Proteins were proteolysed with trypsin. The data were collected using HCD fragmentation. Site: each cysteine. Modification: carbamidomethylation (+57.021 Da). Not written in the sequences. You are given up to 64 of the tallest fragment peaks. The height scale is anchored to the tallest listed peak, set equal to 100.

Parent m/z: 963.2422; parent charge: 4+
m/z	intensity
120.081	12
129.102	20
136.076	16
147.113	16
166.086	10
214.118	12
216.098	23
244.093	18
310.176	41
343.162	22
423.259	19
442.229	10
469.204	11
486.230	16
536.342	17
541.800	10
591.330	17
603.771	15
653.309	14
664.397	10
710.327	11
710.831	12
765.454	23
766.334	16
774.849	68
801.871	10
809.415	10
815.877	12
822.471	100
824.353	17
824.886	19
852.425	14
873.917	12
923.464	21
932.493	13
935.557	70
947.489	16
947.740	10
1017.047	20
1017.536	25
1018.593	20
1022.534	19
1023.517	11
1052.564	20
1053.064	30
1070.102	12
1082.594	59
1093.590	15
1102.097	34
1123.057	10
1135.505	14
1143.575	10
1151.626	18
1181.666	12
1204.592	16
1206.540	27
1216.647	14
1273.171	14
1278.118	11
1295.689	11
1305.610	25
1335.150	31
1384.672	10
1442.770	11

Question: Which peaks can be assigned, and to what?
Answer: 147.113 (y1 +K), 310.176 (y2 +Y), 423.259 (y3 +L), 536.342 (y4 +L), 664.397 (y5 +Q), 765.454 (y6 +T), 822.471 (y7 +G), 935.557 (y8 +L), 1082.594 (y9 +M[Oxidation]), 541.800 (y9^2), 1181.666 (y10 +V), 591.330 (y10^2), 1295.689 (y11 +N), 1442.770 (y12 +F), 1017.047 (y17^2), 1052.564 (y18^2 +A), 1102.097 (y19^2 +V), 1151.626 (y20^2 +V), 1273.171 (y22^2 +NE), 216.098 (b2 +SQ), 486.230 (b5 +GNV), 1135.505 (b10), 1206.540 (b11 +A), 603.771 (b11^2), 1305.610 (b12 +V), 653.309 (b12^2), 710.327 (b13^2 +N), 774.849 (b14^2 +E), 873.917 (b16^2 +VV), 1123.057 (b21^2), 1204.592 (b22^2 +Y), 1278.118 (b23^2 +F), 852.425 (b23^3), 1335.150 (b24^2 +N), 1384.672 (b25^2 +V), 923.464 (b25^3), 129.102 (y1-H2O), 1018.593 (y9-CH4SO), 1070.102 (y19-CH4SO^2), 1093.590 (y19-NH3^2), 469.204 (b5-NH3), 766.334 (b14-NH3^2), 815.877 (b15-NH3^2), 214.118 (internal-NV), 244.093 (internal-NE), 343.162 (internal-VNE), 442.229 (internal-VNEV), 120.081 (imm(F)), 136.076 (imm(Y)), 710.831 (b13^2 M+1), 1053.064 (y18^2 M+1)

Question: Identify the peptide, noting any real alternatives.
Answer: SQGNVDNKEYAVNEVVAGIKEYFNVM[Oxidation]LGTQLLYK
Certainty: 0.99

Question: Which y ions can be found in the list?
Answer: y1, y2, y3, y4, y5, y6, y7, y8, y9, y10, y11, y12, y17, y18, y19, y20 and y22.

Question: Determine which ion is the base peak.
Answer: The annotation at m/z 822.471 is y7, which stands for the last 7 residues (GTQLLYK), charge 1+.

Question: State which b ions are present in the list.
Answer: b2, b5, b10, b11, b12, b13, b14, b16, b21, b22, b23, b24 and b25.